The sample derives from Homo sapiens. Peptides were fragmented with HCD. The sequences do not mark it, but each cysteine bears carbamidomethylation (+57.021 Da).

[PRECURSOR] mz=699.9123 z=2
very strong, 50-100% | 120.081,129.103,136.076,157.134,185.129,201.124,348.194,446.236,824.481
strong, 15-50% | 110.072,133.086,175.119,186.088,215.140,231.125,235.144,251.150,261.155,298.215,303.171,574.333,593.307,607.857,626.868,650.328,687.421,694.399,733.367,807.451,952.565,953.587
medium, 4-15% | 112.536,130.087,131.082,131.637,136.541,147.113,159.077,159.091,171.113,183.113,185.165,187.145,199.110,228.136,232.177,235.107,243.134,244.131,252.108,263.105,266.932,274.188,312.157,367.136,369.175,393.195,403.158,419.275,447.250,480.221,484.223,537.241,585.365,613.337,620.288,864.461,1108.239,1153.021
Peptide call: LAYVKHLKGQNK
Confidence in the match: very high, 99%
Lower-ranked matches: -
Molecular formula: C64H107N19O16
Calculated monoisotopic mass: 1397.8143 Da
Precursor error: -3.1 ppm
Intensity explained: 53%
Source protein: Interferon-induced protein with tetratricopeptide repeats 5 (IFIT5, Q13325)
Location: 57-68
Ions assigned: 136.076 [immonium Y], 157.134 [a2+], 824.481 [y7+], 129.103 [y1-H2O+], 348.194 [b3+], 185.129 [b2+], 446.236 [y4+], 952.565 [y8+], 110.072 [immonium H], 694.399 [b6-H2O+], 251.150 [internal-HL], 687.421 [y6+], 807.451 [y7-NH3+], 953.587 [b8+], 261.155 [y2+], 574.333 [y5+], 186.088 [internal-GQ], 607.857 [y10++], 626.868 [b11++], 147.113 [y1+], 235.107 [internal-AY], 244.131 [y2-NH3+], 130.087 [y1-NH3+]